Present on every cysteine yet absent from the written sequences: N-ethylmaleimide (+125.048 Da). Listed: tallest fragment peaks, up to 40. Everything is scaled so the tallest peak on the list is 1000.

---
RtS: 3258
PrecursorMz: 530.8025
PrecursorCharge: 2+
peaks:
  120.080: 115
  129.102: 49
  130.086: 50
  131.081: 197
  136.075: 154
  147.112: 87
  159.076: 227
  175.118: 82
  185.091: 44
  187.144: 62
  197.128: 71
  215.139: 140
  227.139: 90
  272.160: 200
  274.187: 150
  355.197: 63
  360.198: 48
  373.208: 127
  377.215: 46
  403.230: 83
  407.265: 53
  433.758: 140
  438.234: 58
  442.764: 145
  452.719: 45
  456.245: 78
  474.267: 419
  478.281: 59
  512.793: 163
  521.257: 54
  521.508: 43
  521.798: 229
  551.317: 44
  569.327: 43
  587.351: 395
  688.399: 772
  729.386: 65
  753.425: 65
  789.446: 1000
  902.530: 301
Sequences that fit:
1. SALTTLAEVR (prob. 99%)
Mods: none; Molecular formula: C45H81N13O16; Calculated mass: 1059.5924 Da; Share of listed intensity explained: 71%; Specificity: one end was not made by the enzyme; Residues the ladder does not order: S1-A2, T5-L6
Fragment matches: 789.446 y_7, 688.399 y_6, 474.267 y_4, 902.530 y_8, 521.798 precursor-H2O²⁺, 159.076 b_2, 272.160 b_3, 131.081 a_2, 274.187 y_2, 442.764 y_8-H2O²⁺, 215.139 int LT, 373.208 b_4, 403.230 y_3, 175.118 y_1, 456.245 b_5-H2O, 197.128 int LT-H2O, 355.197 b_4-H2O, 187.144 int LT-CO, 478.281 y_9-H2O²⁺, 569.327 b_6-H2O

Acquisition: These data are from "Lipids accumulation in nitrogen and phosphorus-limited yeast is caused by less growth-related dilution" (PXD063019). The study's record names Yarrowia lipolytica and Rhodotorula toruloides. Protein cleavage by trypsin. Ions fragmented via HCD.